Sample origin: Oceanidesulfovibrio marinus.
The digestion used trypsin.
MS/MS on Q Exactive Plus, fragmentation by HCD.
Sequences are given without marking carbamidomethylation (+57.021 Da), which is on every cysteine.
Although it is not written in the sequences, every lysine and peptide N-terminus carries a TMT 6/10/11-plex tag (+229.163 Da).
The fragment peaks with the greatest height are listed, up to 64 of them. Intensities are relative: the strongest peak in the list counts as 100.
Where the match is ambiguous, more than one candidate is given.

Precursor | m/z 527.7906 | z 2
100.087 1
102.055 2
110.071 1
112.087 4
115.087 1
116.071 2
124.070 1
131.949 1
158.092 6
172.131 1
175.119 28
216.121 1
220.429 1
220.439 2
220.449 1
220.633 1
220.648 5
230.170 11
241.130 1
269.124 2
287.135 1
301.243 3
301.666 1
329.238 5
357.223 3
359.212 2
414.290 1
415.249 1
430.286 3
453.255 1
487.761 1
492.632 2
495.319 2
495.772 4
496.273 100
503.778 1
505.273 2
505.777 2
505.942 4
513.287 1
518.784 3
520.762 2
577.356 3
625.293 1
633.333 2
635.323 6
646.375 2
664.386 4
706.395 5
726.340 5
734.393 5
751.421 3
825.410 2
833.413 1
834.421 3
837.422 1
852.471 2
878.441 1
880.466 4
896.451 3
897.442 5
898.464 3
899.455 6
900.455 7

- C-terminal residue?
  The residue is arginine (R).

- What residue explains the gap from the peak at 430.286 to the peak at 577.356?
  The residue matching the gap of 147.070 is phenylalanine (F), residue mass 147.068.

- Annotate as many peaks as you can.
  y1: 175.119
y5: 625.293
y6: 726.340
b1: 329.238
b2: 430.286
b3: 577.356
b4: 664.386
b5: 751.421
b6: 880.466
y1-17: 158.092
y2-17: 287.135
b4-18: 646.375
a1: 301.243
a6: 852.471
parent-18(2+): 518.784
immonium E: 102.055
immonium R-17: 112.087
whole tag: 230.170

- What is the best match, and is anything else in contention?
  VTFSSER, 0.99